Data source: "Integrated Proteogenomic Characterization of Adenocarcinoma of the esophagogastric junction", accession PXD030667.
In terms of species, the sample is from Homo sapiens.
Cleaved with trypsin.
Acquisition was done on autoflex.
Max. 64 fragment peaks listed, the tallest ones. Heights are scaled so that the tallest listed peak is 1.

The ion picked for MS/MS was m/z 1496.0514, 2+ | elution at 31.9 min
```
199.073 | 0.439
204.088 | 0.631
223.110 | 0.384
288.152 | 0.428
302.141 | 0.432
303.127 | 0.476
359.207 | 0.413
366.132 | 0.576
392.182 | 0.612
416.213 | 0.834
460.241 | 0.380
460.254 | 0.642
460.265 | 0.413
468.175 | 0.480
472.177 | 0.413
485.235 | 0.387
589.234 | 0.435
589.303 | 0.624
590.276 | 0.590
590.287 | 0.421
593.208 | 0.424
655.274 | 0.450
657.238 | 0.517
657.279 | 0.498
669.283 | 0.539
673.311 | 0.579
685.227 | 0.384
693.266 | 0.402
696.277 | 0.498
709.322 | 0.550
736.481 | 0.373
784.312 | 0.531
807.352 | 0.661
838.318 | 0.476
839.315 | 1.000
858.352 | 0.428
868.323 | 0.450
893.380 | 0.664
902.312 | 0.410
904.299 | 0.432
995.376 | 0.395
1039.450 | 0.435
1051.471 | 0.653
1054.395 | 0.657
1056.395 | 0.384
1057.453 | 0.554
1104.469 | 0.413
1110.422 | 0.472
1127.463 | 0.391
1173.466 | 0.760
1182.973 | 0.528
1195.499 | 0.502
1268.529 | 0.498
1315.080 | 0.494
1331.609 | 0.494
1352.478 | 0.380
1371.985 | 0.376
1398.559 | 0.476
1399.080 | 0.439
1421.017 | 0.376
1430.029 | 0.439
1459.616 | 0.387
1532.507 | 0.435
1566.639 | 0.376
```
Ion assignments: y3 at 359.207; y4 at 460.254; y5 at 589.303; y12 at 1532.507; y24++ at 1352.478; b3 at 288.152; b4 at 416.213; b6 at 590.276; b9 at 893.380; b15 at 1459.616; b5-H2O at 485.235; b7-H2O at 673.311; internal DSY at 366.132
Sequence: SISQSSTDSYSSAASYTDS[+79.9663]S[+79.9663]DDETSPR 10%; or SISQSSTDSYSSAAS[+79.9663]YTDS[+79.9663]SDDETSPR 10%; or SISQSSTDSYSSAAS[+79.9663]YTDSS[+79.9663]DDETSPR 10%; or SISQSSTDSYSSAASYT[+79.9663]DSS[+79.9663]DDETSPR 10%
The site of the modification is ambiguous.